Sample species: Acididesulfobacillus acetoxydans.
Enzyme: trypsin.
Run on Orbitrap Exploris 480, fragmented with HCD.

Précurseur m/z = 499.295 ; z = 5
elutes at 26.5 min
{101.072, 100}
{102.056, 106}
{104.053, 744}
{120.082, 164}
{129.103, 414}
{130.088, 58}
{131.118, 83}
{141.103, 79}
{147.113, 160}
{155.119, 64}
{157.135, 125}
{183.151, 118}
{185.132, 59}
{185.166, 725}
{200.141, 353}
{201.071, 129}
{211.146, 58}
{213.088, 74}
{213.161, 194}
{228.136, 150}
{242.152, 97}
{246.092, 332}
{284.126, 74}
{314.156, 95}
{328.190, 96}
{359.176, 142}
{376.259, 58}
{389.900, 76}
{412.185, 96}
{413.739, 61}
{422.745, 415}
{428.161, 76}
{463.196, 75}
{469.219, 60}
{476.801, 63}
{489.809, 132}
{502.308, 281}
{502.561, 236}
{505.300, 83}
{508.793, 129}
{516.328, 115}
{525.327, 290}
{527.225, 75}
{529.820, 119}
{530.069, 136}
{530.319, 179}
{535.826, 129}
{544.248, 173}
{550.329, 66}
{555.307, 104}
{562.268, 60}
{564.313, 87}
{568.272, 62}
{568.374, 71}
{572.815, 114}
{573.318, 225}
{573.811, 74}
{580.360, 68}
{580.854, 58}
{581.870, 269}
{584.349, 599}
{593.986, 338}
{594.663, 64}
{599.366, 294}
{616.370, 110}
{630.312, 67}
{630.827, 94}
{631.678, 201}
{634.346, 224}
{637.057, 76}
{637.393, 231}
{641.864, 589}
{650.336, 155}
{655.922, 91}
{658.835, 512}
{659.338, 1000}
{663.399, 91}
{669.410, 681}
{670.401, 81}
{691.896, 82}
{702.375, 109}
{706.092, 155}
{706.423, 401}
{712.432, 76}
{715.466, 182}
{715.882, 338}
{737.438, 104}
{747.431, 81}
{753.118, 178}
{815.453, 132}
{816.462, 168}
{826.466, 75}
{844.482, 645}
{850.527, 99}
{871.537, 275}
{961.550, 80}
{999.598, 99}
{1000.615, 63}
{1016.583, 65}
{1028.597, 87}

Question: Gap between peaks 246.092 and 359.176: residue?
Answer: Here the gap is 113.084, a match for leucine or isoleucine (L/I) with its residue mass of 113.084.

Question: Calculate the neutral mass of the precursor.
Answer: Applying (m/z − 1.00728) × 5 yields 2491.439 Da.

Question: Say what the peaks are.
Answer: 104.053 -> immonium M | 669.410 -> y18+++ | 844.482 -> y7 | 422.745 -> y7++ | 129.103 -> y1-H2O | 246.092 -> b2 | 599.366 -> y16+++ | 634.346 -> y5 | 147.113 -> y1 | 359.176 -> b3 | 102.056 -> immonium E | 101.072 -> immonium Q | 1028.597 -> y9 | 505.300 -> y4 | 747.431 -> y6 | 637.057 -> y17+++ | 826.466 -> y7-H2O | 580.360 -> y15+++ | 550.329 -> b15+++ | 413.739 -> y7-H2O++ | 469.219 -> b4-H2O | 376.259 -> y3 | 130.088 -> y1-NH3

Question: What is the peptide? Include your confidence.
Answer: {"MNIQPLGDRVVIKALPLEEKTK": "very strong"}
Probably co-isolated: FGNGSVLGDETVLFRHDK, 4+, precursor 498.51. Ions: 463.196 -> b5 | 555.307 -> y4 | 562.268 -> b6 | 702.375 -> y5 | 815.453 -> y6